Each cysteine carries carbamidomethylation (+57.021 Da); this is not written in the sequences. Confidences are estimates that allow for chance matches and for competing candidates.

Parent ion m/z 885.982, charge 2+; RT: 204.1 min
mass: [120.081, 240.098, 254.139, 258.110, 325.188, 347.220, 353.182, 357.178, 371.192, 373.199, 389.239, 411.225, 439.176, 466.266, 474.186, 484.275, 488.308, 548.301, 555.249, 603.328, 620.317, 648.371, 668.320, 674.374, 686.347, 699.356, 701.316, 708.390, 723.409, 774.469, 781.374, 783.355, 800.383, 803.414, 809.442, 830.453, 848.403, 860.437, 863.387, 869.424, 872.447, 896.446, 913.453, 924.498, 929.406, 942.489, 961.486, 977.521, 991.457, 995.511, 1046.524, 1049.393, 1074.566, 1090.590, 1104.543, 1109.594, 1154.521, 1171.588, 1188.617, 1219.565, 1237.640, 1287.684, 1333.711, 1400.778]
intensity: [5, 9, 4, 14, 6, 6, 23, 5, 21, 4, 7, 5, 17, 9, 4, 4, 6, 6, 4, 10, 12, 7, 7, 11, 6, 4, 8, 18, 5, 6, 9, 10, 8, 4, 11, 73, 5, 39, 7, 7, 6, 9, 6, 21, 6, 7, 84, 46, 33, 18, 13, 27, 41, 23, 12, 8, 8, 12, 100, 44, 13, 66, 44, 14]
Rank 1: EQLLVNLTGEADVLEK 0.99
Mods: none
Molecular formula: C77H131N19O28
Theoretical neutral mass: 1769.9411 Da
Intensity explained: 44%
Bond coverage: 12 of 15
Ions assigned: b2-H2O+ = 240.098, b2+ = 258.110, b3-H2O+ = 353.182, b3+ = 371.192, y3+ = 389.239, b4-H2O+ = 466.266, b4+ = 484.275, y4+ = 488.308, y5+ = 603.328, y6+ = 674.374, y7+ = 803.414, y8+ = 860.437, y9+ = 961.486, y10+ = 1074.566, y11-NH3+ = 1171.588, y11+ = 1188.617, y12+ = 1287.684, y13+ = 1400.778

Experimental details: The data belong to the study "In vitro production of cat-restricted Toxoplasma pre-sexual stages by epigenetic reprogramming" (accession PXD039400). Organisms in this study: Homo sapiens and Toxoplasma gondii RH. Protein cleavage by trypsin. Acquired on Q Exactive HF.